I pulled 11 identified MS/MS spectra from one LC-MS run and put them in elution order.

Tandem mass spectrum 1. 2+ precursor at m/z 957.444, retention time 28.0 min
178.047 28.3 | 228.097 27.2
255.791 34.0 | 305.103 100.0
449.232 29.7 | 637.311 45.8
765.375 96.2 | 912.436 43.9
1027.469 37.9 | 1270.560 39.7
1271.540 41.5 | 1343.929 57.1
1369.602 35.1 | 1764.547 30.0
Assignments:
  449.232 y4
  637.311 y6
  765.375 y8
  912.436 y9
  1027.469 y10
  1270.560 y12
  1369.602 y13
Possible sequences: {"LADGTSVDQDFGASTSTNK": "90%"}
Modified residues: none | Source protein: Nucleoporin NUP82 (SMACR_05282, A0A8S8ZLS3) | Residues: 232-250 | Order not fixed by the main ion series: L1-S6, D8-Q9, G12-A13, S14-T15, S16-K19

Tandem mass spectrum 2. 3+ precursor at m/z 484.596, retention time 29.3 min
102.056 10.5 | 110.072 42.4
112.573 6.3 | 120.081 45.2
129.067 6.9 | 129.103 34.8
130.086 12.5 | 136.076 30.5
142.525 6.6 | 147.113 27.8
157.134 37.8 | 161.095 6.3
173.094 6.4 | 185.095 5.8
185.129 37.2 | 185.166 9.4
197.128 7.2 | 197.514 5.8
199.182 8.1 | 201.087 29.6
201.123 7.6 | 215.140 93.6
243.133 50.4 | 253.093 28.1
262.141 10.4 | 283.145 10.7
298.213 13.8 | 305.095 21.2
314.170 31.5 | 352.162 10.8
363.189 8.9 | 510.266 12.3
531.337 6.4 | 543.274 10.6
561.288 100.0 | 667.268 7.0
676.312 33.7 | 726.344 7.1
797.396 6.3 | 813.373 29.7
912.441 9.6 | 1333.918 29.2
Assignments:
  102.056 imm(E)
  110.072 imm(H)
  129.103 y1-H2O
  130.086 y1-NH3
  147.113 y1
  157.134 internal-AL-CO
  173.094 y3-H2O²⁺
  185.129 internal-AL
  201.087 internal-EA
  215.140 a2
  243.133 b2
  253.093 internal-HD
  262.141 y2
  298.213 internal-ALL
  314.170 b3
  352.162 internal-VHD
  363.189 y3
  543.274 y5-H2O
  561.288 y5
  676.312 y6
  813.373 y7
  912.441 y8
Possible sequences: {"LEALLVHDPTTDK": "99%"}
Modified residues: none | Source protein: Uncharacterized protein (SMACR_12071, A0A8S8ZY69) | Residues: 237-249 | Order not fixed by the main ion series: L1-E2, P9-T10

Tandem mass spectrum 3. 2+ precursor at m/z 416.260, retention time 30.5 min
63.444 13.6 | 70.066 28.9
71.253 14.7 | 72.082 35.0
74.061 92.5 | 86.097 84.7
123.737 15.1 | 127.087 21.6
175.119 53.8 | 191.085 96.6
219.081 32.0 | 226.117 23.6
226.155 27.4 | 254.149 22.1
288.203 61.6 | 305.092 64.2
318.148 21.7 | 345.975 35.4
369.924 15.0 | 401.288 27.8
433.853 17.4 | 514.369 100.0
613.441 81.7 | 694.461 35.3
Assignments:
  72.082 imm(V)
  86.097 imm(L/I)
  175.119 y1
  191.085 a2
  219.081 b2
  254.149 b3-CH4SO
  288.203 y2
  318.148 b3
  401.288 y3
  514.369 y4
  613.441 y5
Possible sequences: {"M(ox)AVLILR": "99%"}
Modified residues: oxidation on M1 | Source protein: Clp R domain-containing protein (SMACR_08097, A0A8S8ZQW4) | Residues: 863-869 | Order not fixed by the main ion series: M1-A2

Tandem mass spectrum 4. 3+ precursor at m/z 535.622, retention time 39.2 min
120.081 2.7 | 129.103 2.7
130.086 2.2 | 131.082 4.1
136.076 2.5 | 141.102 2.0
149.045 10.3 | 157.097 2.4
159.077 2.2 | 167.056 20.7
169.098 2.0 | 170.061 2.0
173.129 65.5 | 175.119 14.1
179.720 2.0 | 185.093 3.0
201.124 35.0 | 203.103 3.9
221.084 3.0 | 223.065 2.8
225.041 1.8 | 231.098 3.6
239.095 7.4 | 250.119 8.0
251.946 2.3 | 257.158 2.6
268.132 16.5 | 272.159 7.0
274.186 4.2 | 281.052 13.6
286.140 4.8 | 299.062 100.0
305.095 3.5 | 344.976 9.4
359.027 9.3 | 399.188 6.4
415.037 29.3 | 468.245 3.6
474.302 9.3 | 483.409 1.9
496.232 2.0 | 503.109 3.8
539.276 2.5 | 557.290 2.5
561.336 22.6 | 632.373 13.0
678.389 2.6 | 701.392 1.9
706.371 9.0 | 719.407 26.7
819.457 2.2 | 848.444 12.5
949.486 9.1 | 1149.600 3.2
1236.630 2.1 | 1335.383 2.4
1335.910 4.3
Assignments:
  131.082 internal-SA-CO
  141.102 internal-AP-CO
  157.097 internal-PS-CO
  159.077 internal-SA
  169.098 internal-AP
  173.129 a2
  175.119 y1
  185.093 internal-PS
  201.124 b2
  203.103 internal-TE-CO
  231.098 internal-TE
  257.158 y2-NH3
  272.159 b3
  274.186 y2
  286.140 internal-PST
  474.302 y4
  539.276 b6-H2O
  557.290 b6
  561.336 y5
  632.373 y6
  701.392 y7-H2O
  719.407 y7
  848.444 y8
  949.486 y9
  1149.600 y11
  1236.630 y12
Possible sequences: {"SLAPSTVTESASSIVR": "99%"}
Modified residues: none | Source protein: Zn(2)-C6 fungal-type domain-containing protein (SMACR_09436, A0A8S8ZFT0) | Residues: 484-499 | Order not fixed by the main ion series: S1-L2, S13-I14

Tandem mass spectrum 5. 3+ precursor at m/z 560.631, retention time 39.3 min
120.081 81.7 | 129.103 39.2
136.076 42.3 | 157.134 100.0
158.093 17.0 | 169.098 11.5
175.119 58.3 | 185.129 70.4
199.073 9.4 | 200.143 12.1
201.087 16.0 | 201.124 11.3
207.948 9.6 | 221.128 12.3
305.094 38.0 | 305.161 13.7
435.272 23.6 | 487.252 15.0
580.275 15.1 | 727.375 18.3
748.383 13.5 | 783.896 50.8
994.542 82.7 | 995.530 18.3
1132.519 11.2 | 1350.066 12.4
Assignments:
  120.081 imm(F)
  136.076 imm(Y)
  157.134 a2
  158.093 y1-NH3
  169.098 internal-PA
  175.119 y1
  185.129 b2
  201.087 internal-AE
  305.161 y2-NH3
  435.272 y3
  727.375 y5
  748.383 y12²⁺
  783.896 y13²⁺
  994.542 y8
Possible sequences: {"IAEESRPAVYEIFR": "90%"}
Modified residues: none | Source protein: Importin N-terminal domain-containing protein (SMACR_04965, A0A8S8ZZS3) | Residues: 576-589 | Order not fixed by the main ion series: E3-R6, P7-V9, Y10-E11, I12-F13

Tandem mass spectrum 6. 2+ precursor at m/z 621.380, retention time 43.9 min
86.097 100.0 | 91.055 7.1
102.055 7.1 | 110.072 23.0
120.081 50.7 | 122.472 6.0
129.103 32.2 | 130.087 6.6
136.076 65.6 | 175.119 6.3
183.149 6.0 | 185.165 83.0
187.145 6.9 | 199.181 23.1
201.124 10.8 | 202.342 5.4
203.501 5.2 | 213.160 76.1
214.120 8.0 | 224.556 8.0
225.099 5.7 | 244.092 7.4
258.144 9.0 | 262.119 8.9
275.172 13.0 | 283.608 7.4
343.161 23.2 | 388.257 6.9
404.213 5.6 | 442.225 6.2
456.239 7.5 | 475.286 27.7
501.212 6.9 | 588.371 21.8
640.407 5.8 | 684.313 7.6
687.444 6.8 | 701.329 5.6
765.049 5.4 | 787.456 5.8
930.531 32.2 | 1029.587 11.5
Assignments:
  86.097 imm(L/I)
  102.055 imm(E)
  129.103 y1-H2O
  130.087 y1-NH3
  185.165 a2
  201.124 internal-IS
  213.160 b2
  214.120 internal-VN
  244.092 internal-NE
  258.144 y2-NH3
  275.172 y2
  343.161 internal-VNE
  388.257 y3
  475.286 y4
  588.371 y5
  687.444 y6
  930.531 y8
  1029.587 y9
Possible sequences: {"VLVNEVISLQK": "99%"}
Modified residues: none | Source protein: Transcription factor (SMACR_08303, A0A8S8ZNS9) | Residues: 173-183 | Order not fixed by the main ion series: V1-L2, N4-E5, Q10-K11

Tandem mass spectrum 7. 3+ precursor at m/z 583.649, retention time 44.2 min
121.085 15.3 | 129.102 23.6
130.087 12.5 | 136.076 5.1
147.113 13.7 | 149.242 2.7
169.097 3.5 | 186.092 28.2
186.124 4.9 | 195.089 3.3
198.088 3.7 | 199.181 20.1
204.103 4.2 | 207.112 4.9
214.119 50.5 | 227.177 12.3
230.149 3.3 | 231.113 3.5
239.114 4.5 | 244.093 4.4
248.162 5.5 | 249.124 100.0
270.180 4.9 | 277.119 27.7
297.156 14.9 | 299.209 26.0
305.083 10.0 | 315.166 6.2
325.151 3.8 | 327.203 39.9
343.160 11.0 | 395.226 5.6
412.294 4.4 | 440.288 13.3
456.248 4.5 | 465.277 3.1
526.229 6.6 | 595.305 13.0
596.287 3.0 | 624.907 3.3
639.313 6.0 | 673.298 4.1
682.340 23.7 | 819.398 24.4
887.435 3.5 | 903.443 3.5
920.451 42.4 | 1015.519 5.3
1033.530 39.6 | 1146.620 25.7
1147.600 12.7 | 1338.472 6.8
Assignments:
  129.102 y1-H2O
  130.087 y1-NH3
  147.113 y1
  199.181 internal-II-CO
  214.119 internal-GGV
  227.177 internal-II
  230.149 y2-H2O
  239.114 internal-TH
  244.093 internal-EGG
  248.162 y2
  249.124 a2
  270.180 internal-GVI
  277.119 b2
  327.203 internal-GGVI
  343.160 internal-EGGV
  395.226 y3
  595.305 y5
  682.340 y6
  819.398 y7
  920.451 y8
  1015.519 y9-H2O
  1033.530 y9
  1146.620 y10
Possible sequences: {"FEGGVIIITHSAEFTK": "99%"}
Modified residues: none | Source protein: Elongation factor 3 (SMACR_03040, A0A8S8ZNZ7) | Residues: 954-969 | Order not fixed by the main ion series: F1-E2, G3-I6, A12-E13

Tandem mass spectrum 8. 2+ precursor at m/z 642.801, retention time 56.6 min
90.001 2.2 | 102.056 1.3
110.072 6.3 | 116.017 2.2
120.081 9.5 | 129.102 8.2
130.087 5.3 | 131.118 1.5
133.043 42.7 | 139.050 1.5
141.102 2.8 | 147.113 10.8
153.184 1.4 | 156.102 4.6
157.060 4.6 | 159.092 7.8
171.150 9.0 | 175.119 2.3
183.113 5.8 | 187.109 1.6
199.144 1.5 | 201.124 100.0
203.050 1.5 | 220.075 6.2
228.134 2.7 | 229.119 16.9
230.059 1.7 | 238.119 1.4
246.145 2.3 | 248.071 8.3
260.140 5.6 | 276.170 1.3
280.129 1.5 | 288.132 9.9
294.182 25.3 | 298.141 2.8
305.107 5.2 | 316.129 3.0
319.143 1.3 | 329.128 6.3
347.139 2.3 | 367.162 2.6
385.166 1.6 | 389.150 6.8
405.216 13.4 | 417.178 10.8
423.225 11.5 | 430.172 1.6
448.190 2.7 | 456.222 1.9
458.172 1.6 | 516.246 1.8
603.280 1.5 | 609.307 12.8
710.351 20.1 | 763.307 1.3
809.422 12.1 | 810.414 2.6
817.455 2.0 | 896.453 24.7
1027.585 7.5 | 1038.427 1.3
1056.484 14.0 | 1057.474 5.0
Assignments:
  102.056 imm(E)
  120.081 imm(F)
  129.102 y1-H2O
  130.087 y1-NH3
  133.043 imm(C(cam))
  147.113 y1
  159.092 imm(W)
  187.109 internal-SV
  201.124 a2
  220.075 internal-C(cam)S-CO
  229.119 b2
  230.059 internal-C(cam)S-H2O
  248.071 internal-C(cam)S
  276.170 y2-H2O
  294.182 y2
  316.129 internal-WE
  329.128 internal-C(cam)SV-H2O
  347.139 internal-C(cam)SV
  389.150 b3
  405.216 y6²⁺
  417.178 internal-TWE
  423.225 y3
  448.190 internal-C(cam)SVT
  458.172 b4-H2O
  516.246 internal-VTWE
  609.307 y4
  710.351 y5
  809.422 y6
  896.453 y7
  1056.484 y8
Possible sequences: {"DLC(cam)SVTWEFK": "99%"}
Modified residues: carbamidomethylation on C3 | Source protein: FAD-binding PCMH-type domain-containing protein (SMACR_07193, A0A8S8ZNW0) | Residues: 411-420 | Order not fixed by the main ion series: D1-L2

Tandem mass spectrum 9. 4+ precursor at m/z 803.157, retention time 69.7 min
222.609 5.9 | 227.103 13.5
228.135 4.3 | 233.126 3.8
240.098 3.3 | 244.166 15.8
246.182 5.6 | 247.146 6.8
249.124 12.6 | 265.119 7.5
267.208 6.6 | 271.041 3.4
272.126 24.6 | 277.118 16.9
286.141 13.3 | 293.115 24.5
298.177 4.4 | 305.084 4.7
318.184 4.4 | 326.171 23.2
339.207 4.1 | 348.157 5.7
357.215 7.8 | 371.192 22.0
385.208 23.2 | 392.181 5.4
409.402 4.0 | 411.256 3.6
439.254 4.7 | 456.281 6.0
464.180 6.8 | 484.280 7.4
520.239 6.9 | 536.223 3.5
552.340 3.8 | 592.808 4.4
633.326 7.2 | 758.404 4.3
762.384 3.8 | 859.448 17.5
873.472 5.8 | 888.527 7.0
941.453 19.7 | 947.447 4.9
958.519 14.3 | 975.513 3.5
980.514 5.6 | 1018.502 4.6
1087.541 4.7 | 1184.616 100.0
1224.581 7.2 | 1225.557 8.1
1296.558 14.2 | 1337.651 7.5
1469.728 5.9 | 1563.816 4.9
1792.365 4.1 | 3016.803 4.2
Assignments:
  227.103 internal-PE
  228.135 internal-VQ
  244.166 y2
  247.146 internal-FV
  265.119 a2
  272.126 internal-VDG
  286.141 internal-DGL
  293.115 b2
  318.184 internal-AFV
  326.171 internal-PEV
  371.192 y6-NH3²⁺
  385.208 internal-VDGL
  392.181 b3
  439.254 internal-LPEV
  464.180 internal-QGYD
  520.239 b4
  592.808 y10²⁺
  633.326 b5
  758.404 y6
  762.384 y27⁴⁺
  859.448 y7
  947.447 b8
  958.519 y8
  1184.616 y10
  1225.557 b10
  1296.558 b11
  1469.728 y13
Possible sequences: {"YEVQLEQGYDAFVVVDGLPEVTEEQKPK": "90%"}
Modified residues: none | Source protein: Eukaryotic translation initiation factor 3 subunit B (PRT1, A0A8S9A3D2) | Residues: 32-59 | Order not fixed by the main ion series: E6-G8, Y9-D10, F12-V15, D16-L18, P19-E20, E23-K26, P27-K28

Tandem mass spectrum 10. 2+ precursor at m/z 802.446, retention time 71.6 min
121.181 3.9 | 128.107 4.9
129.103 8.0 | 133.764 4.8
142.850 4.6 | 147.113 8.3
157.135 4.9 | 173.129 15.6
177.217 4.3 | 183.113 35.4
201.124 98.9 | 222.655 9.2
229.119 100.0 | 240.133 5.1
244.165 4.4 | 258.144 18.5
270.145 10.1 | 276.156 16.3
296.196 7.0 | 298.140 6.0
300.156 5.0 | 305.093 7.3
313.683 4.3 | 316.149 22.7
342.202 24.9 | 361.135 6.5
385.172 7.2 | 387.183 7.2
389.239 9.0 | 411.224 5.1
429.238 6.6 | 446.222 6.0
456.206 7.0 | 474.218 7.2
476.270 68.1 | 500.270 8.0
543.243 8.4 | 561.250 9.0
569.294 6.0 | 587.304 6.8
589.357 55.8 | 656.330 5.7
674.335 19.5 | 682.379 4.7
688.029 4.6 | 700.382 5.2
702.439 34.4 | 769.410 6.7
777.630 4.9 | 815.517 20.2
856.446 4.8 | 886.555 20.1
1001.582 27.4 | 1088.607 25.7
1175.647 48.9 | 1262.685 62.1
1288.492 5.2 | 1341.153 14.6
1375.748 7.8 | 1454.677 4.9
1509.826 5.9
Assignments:
  129.103 y1-H2O
  147.113 y1
  201.124 a2
  229.119 b2
  258.144 y2-H2O
  276.156 y2
  298.140 internal-DLS-H2O
  300.156 internal-DAL
  316.149 internal-DLS
  342.202 b3
  361.135 internal-SSDA
  389.239 y3
  411.224 b4-H2O
  429.238 b4
  476.270 y4
  589.357 y5
  702.439 y6
  815.517 y7
  886.555 y8
  1001.582 y9
  1088.607 y10
  1175.647 y11
  1262.685 y12
  1375.748 y13
Possible sequences: {"LDLSSSDALILSIEK": "99%"}
Modified residues: none | Source protein: Carrier domain-containing protein (SMACR_07671, A0A8S9A141) | Residues: 557-571 | Order not fixed by the main ion series: L1-D2

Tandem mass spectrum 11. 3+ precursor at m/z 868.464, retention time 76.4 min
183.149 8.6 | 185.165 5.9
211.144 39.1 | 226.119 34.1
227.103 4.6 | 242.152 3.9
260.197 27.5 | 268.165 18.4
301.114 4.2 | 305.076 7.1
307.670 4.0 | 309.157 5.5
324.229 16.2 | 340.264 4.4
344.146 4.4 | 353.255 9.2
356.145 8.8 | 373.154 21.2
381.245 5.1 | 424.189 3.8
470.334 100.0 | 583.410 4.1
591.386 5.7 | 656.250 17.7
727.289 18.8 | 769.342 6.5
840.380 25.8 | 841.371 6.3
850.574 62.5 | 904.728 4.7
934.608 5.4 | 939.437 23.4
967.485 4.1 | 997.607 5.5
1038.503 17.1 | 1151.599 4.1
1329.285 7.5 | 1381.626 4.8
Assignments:
  183.149 internal-IP-CO
  211.144 internal-IP
  226.119 internal-PQ
  227.103 internal-PE
  260.197 y2
  268.165 internal-PGL
  301.114 internal-GGAD
  324.229 internal-LIP
  344.146 internal-IDD
  356.145 internal-PEE
  373.154 internal-PQM(ox)
  470.334 y4
  583.410 y5
  591.386 internal-PGLIPL
  727.289 b8
  840.380 b9
  850.574 y8
  939.437 b10
  997.607 y9
  1038.503 b11
  1151.599 b12
  1381.626 b14
Possible sequences: {"APEEGGADIVVIDDPQM(ox)PGLIPLIK": "90%"}
Modified residues: oxidation on M17 | Source protein: Glycosyl transferase family 1 domain-containing protein (SMACR_05699, A0A8S8ZNX9) | Residues: 498-522 | Order not fixed by the main ion series: A1-D8, P15-Q16, P18-L20, P22-L23, I24-K25

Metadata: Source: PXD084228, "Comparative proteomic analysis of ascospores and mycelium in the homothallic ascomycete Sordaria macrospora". The sample originates from Sordaria macrospora. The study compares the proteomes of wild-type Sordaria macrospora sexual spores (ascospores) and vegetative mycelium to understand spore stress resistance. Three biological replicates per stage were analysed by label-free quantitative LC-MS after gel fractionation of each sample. The peptides come from proteins digested with trypsin. Spectra were acquired by HCD fragmentation; the instrument was Q Exactive HF.